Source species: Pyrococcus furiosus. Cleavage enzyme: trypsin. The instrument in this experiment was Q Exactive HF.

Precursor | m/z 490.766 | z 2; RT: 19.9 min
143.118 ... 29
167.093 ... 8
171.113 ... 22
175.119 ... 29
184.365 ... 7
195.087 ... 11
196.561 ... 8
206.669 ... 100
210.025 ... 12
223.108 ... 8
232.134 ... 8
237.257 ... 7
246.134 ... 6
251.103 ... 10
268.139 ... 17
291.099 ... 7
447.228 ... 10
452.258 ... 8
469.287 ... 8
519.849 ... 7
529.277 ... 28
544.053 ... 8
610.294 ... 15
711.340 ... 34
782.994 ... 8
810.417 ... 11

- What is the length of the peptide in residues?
  9 residues in total.

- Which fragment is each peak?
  {"y1": 175.119, "y4": 447.228, "y5": 610.294, "y6": 711.340, "y7": 810.417, "b2": 171.113, "a2": 143.118}

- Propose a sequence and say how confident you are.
  GIVTYSGQR [strong, 90%]

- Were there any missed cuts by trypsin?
  The peptide contains none.

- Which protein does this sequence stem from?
  NADP-dependent glyceraldehyde-3-phosphate dehydrogenase (PFDSM3638_03760, A0A5C0XP32), residues 293 to 301.